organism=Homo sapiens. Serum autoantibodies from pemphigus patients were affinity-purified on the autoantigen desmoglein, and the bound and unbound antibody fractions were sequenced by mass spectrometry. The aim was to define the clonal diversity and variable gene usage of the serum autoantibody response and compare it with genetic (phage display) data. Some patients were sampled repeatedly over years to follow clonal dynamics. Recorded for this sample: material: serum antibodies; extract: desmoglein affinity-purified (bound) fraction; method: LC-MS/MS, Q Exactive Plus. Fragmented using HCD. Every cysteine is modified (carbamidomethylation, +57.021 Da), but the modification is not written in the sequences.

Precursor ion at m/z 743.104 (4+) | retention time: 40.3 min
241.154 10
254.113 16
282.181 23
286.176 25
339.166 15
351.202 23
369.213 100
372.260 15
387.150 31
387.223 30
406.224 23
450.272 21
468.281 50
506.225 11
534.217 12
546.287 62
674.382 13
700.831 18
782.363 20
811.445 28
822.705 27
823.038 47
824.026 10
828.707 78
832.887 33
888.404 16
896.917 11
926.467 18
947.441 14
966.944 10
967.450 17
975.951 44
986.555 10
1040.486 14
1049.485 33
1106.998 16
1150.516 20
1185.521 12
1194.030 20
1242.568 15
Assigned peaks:
  546.287 y5
  674.382 y6 +K
  811.445 y7 +H
  406.224 y7++
  926.467 y8 +D
  700.831 y12++
  782.363 y13++ +Y
  832.887 y14++ +T
  896.917 y15++ +Q
  947.441 y16++ +T
  975.951 y17++ +G
  1049.485 y18++ +F
  1106.998 y19++ +N[+0.9840]
  1150.516 y20++ +S
  1194.030 y21++ +S
  828.707 y22+++ +P
  286.176 b3 +SVV
  387.223 b4 +T
  888.404 y15-NH3++
  966.944 y17-H2O++
  1040.486 y18-H2O++
  1185.521 y21-NH3++
  369.213 b4-H2O
  468.281 b5-H2O
  387.150 int(PSSN[+0.9840])
  534.217 int(PSSN[+0.9840]F)
  967.450 y17-H2O++ isotope
Proposed sequence: SVVTVPSSN[+0.9840]FGTQTYTCNVDHKPSNTK - firm, 99%
Calculated mass: 2968.3873 Da
Explained intensity: 76%
Protein's organism: Homo sapiens